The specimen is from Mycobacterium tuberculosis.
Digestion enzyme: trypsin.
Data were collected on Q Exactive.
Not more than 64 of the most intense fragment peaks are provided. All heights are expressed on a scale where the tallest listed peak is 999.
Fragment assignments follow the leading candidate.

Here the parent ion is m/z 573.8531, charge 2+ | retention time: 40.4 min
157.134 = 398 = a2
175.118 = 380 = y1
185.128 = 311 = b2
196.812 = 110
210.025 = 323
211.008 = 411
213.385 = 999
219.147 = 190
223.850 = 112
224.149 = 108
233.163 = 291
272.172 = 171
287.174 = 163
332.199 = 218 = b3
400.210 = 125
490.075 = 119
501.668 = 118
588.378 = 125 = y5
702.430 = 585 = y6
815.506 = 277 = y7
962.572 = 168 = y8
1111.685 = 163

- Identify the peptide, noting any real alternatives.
  ALFINATLKR
Estimated probability: 0.99